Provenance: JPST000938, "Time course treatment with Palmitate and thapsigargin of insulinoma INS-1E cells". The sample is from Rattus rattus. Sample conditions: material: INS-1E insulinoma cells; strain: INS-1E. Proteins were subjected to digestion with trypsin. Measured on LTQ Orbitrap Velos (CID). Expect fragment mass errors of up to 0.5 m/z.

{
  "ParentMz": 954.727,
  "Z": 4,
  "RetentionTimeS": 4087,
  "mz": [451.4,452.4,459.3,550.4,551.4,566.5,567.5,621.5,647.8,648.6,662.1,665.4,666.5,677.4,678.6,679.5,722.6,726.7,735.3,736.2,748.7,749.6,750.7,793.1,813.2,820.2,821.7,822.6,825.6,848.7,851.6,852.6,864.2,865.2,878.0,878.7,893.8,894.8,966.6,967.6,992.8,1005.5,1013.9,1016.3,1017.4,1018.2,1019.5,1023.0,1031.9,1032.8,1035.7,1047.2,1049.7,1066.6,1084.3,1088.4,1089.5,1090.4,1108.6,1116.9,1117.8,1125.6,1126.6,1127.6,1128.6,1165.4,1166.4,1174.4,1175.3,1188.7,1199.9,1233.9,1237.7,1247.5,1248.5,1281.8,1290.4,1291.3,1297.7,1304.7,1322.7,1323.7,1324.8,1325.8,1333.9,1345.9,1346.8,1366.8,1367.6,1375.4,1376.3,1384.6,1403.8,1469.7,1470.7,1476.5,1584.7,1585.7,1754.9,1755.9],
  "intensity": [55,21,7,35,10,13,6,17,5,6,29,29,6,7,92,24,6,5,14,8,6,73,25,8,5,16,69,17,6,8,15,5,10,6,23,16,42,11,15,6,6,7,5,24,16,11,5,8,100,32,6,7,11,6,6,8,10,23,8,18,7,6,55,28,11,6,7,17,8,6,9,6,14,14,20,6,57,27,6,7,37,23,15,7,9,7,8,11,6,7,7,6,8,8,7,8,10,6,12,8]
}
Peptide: (itraq8)-FNVGEDC(cam)PVFDGLFEFC(cam)QLSTGGSVAGAVK(itraq8) (99%)
Mods: an iTRAQ 8-plex tag on the N-terminus, carbamidomethylation on C7, carbamidomethylation on C17 and an iTRAQ 8-plex tag on K30
Elemental formula: C156[13C]14H259N41[15N]2O52S2
Theoretical neutral mass: 3814.8796 Da
Bond coverage: 22 of 29
Protein match: histone deacetylase (Hdac2, B1WBY8)
Location: 153-182
Measured neutral mass: 3814.879 Da
Order not shown by the fragments: F1-N2, P8-V9, F14-E15, C17-L19, S20-T21, G23-S24
Assignments: 451.4 is y1+; 550.4 is y2+; 551.4 is y2+ M+1; 566.5 is b2+; 567.5 is b2+ M+1; 621.5 is y3+; 662.1 is b9++; 665.4 is b3+; 666.5 is b3+ M+1; 678.6 is y4+; 679.5 is y4+ M+1; 722.6 is b4+; 749.6 is y5+; 750.7 is y5+ M+1; 820.2 is y14++; 821.7 is b12++; 848.7 is y6+; 851.6 is b5+; 852.6 is b5+ M+1; 878.0 is b13++; 893.8 is y15++; 966.6 is b6+; 967.6 is b6+ M+1; 992.8 is y8+; 1016.3 is b15++; 1031.9 is y17++; 1049.7 is y9+; 1088.4 is y18++; 1089.5 is b16++; 1108.6 is b7-H2O+; 1116.9 is y19++; 1126.6 is b7+; 1127.6 is b7+ M+1; 1174.4 is y20++; 1237.7 is y11+; 1247.5 is y21++; 1290.4 is b19++; 1304.7 is b9-H2O+; 1322.7 is b9+; 1323.7 is b9+ M+1; 1333.9 is b20++ or y12-NH3+; 1345.9 is y23++; 1375.4 is b21-H2O++; 1403.8 is b22-H2O++; 1469.7 is b10+; 1470.7 is b10+ M+1; 1584.7 is b11+; 1585.7 is b11+ M+1; 1754.9 is b13+; 1755.9 is b13+ M+1